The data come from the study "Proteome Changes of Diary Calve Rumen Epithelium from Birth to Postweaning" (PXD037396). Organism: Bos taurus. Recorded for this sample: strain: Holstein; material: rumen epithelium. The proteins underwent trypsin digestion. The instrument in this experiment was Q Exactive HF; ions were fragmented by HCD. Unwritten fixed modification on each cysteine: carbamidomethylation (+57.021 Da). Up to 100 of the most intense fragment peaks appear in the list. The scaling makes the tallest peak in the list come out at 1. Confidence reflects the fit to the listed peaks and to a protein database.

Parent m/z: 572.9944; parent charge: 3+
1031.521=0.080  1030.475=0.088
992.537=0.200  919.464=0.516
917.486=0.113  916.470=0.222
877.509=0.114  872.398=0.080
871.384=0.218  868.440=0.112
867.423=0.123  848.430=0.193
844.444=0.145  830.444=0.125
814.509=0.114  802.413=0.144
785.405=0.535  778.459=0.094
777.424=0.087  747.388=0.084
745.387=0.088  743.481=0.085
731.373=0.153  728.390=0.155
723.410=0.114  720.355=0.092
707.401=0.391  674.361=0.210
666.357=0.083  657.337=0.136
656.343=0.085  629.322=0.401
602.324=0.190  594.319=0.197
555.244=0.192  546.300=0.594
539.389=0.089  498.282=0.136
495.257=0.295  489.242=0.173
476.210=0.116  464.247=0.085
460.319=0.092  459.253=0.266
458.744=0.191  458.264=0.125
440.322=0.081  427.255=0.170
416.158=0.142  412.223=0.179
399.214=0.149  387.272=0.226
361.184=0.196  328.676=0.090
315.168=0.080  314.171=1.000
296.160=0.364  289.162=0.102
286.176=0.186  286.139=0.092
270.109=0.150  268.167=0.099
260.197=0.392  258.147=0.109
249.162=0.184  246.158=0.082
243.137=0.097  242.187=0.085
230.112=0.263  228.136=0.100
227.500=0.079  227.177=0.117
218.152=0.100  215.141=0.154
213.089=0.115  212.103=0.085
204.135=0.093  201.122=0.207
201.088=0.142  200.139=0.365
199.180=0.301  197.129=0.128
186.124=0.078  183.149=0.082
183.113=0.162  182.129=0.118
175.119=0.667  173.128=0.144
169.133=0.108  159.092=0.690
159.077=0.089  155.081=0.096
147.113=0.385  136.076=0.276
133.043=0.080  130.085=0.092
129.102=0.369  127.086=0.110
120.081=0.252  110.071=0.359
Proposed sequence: KLVVVFGATGAQGGSVAR
Chance of being right: 99%
Elemental formula: C76H129N23O22
Monoisotopic mass: 1715.9683 Da
Precursor mass error: -4.0 ppm
Share of listed intensity explained: 18%
Cleavages seen: 12 of 17
Precursor neutral mass: 1715.961 Da
Stretches of unproven order: K1-L2, G13-V16
Interpreted peaks: 120.081 (immonium F), 175.119 (y1), 242.187 (b2), 246.158 (y2), 328.676 (y7-H2O(2+)), 440.322 (b4), 539.389 (b5), 546.300 (y6), 656.343 (y7-H2O), 657.337 (y7-NH3), 674.361 (y7), 743.481 (b7), 745.387 (y8), 785.405 (y9-NH3), 802.413 (y9), 814.509 (b8), 1031.521 (y12)